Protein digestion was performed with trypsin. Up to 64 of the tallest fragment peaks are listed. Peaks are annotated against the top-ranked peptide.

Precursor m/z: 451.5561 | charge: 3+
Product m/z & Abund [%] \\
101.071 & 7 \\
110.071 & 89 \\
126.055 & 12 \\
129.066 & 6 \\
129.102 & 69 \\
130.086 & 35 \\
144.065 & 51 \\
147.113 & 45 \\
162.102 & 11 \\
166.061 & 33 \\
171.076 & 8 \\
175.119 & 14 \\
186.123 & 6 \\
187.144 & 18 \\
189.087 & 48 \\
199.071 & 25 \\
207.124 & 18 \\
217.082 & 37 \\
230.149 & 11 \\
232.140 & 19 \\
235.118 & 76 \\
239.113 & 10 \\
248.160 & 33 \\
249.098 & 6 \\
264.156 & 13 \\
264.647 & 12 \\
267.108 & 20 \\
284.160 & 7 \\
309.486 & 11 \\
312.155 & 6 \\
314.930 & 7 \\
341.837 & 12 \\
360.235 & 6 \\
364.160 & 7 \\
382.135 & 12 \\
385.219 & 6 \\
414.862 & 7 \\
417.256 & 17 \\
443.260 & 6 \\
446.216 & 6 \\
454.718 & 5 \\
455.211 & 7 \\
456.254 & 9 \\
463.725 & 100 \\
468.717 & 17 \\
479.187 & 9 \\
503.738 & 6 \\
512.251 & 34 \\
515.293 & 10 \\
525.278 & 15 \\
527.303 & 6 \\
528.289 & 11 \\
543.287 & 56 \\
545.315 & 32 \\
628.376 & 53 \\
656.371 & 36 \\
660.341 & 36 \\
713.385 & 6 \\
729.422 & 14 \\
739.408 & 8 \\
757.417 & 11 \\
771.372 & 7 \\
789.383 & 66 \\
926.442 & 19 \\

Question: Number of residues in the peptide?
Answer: Peptide length = 12 residues.

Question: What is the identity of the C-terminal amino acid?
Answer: R, that is, arginine.

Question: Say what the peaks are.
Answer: Imm-Q at 101.071, Imm-H at 110.071, y1 at 175.119, int GK at 186.123, a2 at 189.087, b2-18 at 199.071, int PH-28 at 207.124, b2 at 217.082, y2 at 232.140, int PH at 235.118, int HE-28 at 239.113, int HE-18 at 249.098, y5-17(2+) at 264.647, int HE at 267.108, b3-18 at 312.155, y9(3+) at 341.837, y3 at 360.235, int PHE at 364.160, int HED at 382.135, y4 at 417.256, y8-18(2+) at 454.718, y8-17(2+) at 455.211, y8(2+) at 463.725, int PHED at 479.187, y9-17(2+) at 503.738, y9(2+) at 512.251, y5-17 at 528.289, y5 at 545.315, y6 at 660.341, y7-18 at 771.372, y7 at 789.383, y8 at 926.442

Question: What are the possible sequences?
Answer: DTLPHEDQGKGR
Match probability: 99%